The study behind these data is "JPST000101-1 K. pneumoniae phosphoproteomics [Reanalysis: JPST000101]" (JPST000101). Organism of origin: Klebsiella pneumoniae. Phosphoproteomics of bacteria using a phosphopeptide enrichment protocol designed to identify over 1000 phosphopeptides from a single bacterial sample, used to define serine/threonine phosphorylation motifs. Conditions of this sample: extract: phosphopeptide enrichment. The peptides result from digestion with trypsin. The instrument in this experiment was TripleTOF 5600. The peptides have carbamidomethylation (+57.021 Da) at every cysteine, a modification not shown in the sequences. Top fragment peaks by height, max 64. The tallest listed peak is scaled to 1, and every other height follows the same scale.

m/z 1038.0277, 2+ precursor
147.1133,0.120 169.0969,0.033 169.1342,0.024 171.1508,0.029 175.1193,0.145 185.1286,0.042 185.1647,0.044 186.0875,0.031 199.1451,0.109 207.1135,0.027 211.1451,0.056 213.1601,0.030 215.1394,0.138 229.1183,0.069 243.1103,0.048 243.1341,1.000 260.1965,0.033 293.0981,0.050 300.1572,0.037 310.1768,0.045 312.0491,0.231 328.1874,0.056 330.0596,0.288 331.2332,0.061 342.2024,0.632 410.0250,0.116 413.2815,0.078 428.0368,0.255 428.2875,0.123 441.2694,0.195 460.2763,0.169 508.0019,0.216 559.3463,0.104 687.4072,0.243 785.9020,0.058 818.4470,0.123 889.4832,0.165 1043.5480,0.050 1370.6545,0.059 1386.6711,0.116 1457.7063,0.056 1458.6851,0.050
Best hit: IEVVIANNDAM(ox)AMGAVEALK, probability 0.99
PTMs: oxidation on M11 | Molecular formula: C88H151N23O30S2 | Calculated mass: 2074.0439 Da | Precursor mass error: -1.5 ppm | Explained intensity: 67% | Backbone bonds with an ion: 11 of 19 | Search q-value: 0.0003 | Measured neutral mass: 2074.041 Da | Order taken from the database: I1-E2, I5-M11, G14-A15
Annotated peaks: 147.1133 y1 | 171.1508 int. VV-CO | 185.1286 int. IA | 185.1647 int. VI-CO | 186.0875 int. AN | 199.1451 int. VV | 213.1601 int. VI | 215.1394 a2 | 229.1183 int. EV | 243.1341 b2 | 260.1965 y2 | 300.1572 int. AVE | 310.1768 int. EVV-H2O | 328.1874 int. EVV | 331.2332 y3 | 342.2024 b3 | 441.2694 b4 | 460.2763 y4 | 559.3463 y5 | 687.4072 y7 | 818.4470 y8 | 889.4832 y9 | 1370.6545 b13-H2O | 1386.6711 y14-CH4SO | 1457.7063 y15-CH4SO